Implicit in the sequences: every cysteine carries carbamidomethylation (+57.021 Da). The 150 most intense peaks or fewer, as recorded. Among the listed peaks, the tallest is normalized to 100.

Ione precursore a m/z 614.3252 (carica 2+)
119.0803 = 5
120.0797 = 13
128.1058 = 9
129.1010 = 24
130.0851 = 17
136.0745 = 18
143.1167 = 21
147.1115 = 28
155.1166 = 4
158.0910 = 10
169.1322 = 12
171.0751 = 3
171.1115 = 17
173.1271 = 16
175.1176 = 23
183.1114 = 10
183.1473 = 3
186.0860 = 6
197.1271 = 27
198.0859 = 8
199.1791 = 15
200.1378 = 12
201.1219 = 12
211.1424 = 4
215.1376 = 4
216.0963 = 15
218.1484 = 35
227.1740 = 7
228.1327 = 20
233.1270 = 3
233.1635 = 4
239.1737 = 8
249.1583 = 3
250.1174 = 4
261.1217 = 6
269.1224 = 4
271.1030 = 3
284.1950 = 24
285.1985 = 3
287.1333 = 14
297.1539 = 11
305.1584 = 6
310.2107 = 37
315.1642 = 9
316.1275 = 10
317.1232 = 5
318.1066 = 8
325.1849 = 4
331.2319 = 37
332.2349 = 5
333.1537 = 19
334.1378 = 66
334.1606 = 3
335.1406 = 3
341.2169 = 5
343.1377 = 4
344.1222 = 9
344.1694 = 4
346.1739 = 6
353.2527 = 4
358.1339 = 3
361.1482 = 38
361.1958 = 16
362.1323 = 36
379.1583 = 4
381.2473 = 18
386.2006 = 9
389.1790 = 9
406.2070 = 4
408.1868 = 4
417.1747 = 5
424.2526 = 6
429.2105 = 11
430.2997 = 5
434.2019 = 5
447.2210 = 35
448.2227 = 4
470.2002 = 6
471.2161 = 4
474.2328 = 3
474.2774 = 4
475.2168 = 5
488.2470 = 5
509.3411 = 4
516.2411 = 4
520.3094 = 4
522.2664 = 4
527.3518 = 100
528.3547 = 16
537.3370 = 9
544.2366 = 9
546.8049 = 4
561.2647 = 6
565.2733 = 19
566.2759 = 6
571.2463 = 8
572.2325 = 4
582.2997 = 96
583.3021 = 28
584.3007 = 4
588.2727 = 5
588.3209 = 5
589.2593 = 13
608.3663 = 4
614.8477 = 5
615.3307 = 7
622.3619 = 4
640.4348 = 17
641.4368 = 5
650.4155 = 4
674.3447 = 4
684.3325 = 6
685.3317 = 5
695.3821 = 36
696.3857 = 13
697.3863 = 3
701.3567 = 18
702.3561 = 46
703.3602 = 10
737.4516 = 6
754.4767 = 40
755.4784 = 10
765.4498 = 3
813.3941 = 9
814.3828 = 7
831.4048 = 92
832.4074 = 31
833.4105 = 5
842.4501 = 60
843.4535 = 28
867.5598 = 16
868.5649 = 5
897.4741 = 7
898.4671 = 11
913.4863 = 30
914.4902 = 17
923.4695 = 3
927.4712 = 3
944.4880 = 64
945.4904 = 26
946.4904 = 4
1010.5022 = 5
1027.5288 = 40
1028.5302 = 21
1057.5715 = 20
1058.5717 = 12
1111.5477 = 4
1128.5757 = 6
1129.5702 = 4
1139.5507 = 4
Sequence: VTNAFIPYFR
Match probability: 0.99
PTMs: none
Precursor error: -7.3 ppm
Bonds covered: 7 of 9
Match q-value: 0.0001
Protein match: Short-chain dehydrogenase/reductase SDR (Fjoh_1309, A5FKC8)
Position in protein: 110-119
Taxon: Flavobacterium johnsoniae
Order taken from the database: P7-F9
Explained peaks:
* 120.0797 = imm F
* 136.0745 = imm Y
* 158.0910 = y1-NH3
* 173.1271 = a2
* 175.1176 = y1
* 183.1114 = b2-H2O
* 201.1219 = b2
* 269.1224 = int. TNA-H2O
* 287.1333 = int. TNA
* 297.1539 = b3-H2O
* 305.1584 = y2-NH3
* 315.1642 = b3
* 333.1537 = int. NAF
* 334.1606 = int. NAF M+1
* 386.2006 = b4
* 408.1868 = int. PYF
* 434.2019 = int. TNAF
* 516.2411 = b5-NH3
* 565.2733 = y4-NH3
* 566.2759 = y4-NH3 M+1
* 582.2997 = y4
* 583.3021 = y4 M+1
* 584.3007 = y4 M+2
* 695.3821 = y5
* 696.3857 = y5 M+1
* 697.3863 = y5 M+2
* 842.4501 = y6
* 843.4535 = y6 M+1
* 913.4863 = y7
* 914.4902 = y7 M+1
* 1010.5022 = y8-NH3
* 1027.5288 = y8
* 1028.5302 = y8 M+1
* 1111.5477 = y9-NH3
* 1128.5757 = y9
* 1129.5702 = y9 M+1

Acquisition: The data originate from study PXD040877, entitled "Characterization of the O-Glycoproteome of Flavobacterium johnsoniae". The sample derives from Flavobacterium johnsoniae UW101. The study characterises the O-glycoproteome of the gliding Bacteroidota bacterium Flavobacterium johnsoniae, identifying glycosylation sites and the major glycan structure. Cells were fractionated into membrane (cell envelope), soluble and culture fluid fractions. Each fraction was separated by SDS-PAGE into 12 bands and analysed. Conditions of this sample: strain: UW101; material: soluble fraction; extract: SDS-PAGE gel bands, trypsin digest. Digestion: trypsin. The mass spectrometer used for acquisition was Orbitrap Fusion Lumos.